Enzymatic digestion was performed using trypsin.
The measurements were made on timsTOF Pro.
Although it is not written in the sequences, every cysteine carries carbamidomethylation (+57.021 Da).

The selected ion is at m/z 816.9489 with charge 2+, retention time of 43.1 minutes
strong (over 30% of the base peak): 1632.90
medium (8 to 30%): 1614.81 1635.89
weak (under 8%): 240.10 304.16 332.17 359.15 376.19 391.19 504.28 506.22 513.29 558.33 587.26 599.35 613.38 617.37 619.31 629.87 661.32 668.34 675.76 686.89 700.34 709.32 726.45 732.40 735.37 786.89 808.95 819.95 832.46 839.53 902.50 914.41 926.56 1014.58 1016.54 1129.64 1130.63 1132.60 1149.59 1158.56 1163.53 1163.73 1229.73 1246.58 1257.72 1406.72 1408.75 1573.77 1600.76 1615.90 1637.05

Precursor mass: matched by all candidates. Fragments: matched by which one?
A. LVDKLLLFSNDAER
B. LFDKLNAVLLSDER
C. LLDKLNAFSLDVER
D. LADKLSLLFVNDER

Answer: B

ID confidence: near certain, 99%
Peak identities: y2 304.16 | b3 376.19 | b4 504.28 | y4 506.22 | b5-H2O 599.35 | b5 617.37 | y5 619.31 | y12 2+ 686.89 | y6 732.40 | y8 902.50 | y9 1016.54 | y10 1129.64 | y11 1257.72 | precursor 1632.90